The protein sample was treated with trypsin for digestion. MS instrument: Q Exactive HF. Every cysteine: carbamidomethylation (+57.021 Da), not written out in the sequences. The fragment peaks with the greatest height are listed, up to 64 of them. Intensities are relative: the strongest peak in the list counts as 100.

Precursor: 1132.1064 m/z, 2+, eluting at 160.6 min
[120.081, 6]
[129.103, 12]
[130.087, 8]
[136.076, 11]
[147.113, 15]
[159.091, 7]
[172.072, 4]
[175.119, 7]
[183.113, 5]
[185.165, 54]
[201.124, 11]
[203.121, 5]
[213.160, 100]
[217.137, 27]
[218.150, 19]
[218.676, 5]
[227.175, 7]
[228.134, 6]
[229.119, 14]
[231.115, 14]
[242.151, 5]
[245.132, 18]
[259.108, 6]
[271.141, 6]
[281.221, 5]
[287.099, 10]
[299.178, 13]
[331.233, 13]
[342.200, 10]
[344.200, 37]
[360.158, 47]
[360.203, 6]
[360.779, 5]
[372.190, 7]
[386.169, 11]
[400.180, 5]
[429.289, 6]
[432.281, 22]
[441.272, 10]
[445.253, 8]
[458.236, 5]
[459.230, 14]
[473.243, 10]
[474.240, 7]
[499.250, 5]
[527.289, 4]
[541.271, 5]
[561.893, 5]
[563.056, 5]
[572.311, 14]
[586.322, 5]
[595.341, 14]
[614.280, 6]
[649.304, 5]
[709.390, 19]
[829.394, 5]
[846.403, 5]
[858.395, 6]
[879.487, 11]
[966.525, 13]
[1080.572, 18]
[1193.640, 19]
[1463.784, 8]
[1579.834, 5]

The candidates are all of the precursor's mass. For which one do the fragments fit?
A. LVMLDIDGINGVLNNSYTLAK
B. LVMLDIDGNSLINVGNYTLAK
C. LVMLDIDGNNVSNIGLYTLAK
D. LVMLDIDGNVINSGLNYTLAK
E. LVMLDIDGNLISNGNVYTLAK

LVMLDIDGNVINSGLNYTLAK, choice D. Count the b and y ions that match: 9 for A, 10 for B, 9 for C, 13 for D and 9 for E.

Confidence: 0.99
Fragment matches:
m/z 129.103: y1-H2O
m/z 130.087: y1-NH3
m/z 136.076: imm(Y)
m/z 147.113: y1
m/z 172.072: GN internal
m/z 185.165: a2
m/z 201.124: y2-NH3
m/z 203.121: VM-CO internal
m/z 213.160: b2
m/z 217.137: ML-CO internal
m/z 218.150: y2
m/z 228.134: IN internal
m/z 229.119: LD internal
m/z 231.115: VM internal
m/z 245.132: ML internal
m/z 271.141: GNV internal
m/z 287.099: DGN internal
m/z 331.233: y3
m/z 342.200: LDI internal
m/z 344.200: b3
m/z 360.158: MLD internal
m/z 372.190: INSG internal
m/z 386.169: DGNV internal
m/z 400.180: IDGN internal
m/z 432.281: y4
m/z 459.230: VMLD internal
m/z 473.243: MLDI internal
m/z 572.311: b5
m/z 595.341: y5
m/z 709.390: y6
m/z 879.487: y8
m/z 966.525: y9
m/z 1080.572: y10
m/z 1463.784: y14